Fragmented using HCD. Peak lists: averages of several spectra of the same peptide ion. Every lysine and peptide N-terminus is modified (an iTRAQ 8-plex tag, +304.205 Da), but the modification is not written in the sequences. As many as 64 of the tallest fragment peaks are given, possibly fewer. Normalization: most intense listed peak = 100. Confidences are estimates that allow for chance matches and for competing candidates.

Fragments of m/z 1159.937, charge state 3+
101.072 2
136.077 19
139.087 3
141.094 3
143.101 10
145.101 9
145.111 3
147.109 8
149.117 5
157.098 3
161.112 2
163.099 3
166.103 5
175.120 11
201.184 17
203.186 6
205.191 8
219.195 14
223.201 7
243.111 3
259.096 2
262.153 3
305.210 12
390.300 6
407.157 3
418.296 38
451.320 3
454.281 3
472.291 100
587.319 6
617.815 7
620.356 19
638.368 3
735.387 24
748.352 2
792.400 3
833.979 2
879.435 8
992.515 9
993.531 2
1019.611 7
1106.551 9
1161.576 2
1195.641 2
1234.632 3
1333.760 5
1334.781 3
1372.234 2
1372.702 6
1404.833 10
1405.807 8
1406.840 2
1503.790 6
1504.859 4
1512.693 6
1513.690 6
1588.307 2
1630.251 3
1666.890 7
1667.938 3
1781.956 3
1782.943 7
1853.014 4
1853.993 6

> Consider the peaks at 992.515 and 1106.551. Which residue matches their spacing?
The gap amounts to 114.036; the matching residue is asparagine (N) at residue mass 114.043.

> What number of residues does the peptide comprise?
Peptide length = 26 residues.

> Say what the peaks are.
101.07 is imm Q, 136.08 is imm Y, 175.12 is y1, 243.11 is NQ internal, 262.15 is y2, 305.21 is cleaved tag, 390.30 is a1, 407.16 is QYD internal, 418.30 is b1, 454.28 is y4-H2O, 472.29 is y4, 587.32 is y5, 620.36 is b3, 735.39 is b4, 792.40 is b5, 833.98 is y12^2, 879.44 is b6, 992.52 is b7, 993.53 is b7 isotope, 1019.61 is y6, 1106.55 is b8, 1234.63 is b9, 1333.76 is y9, 1334.78 is y9 isotope, 1372.23 is y22^2, 1404.83 is y10, 1503.79 is b22^2, 1512.69 is b11, 1513.69 is b11 isotope, 1666.89 is y12, 1781.96 is y13, 1853.01 is y14, 1853.99 is y14 isotope

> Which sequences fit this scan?
ISDN(deam)GSLNQYDIADYVASNIKDPLSR - almost certain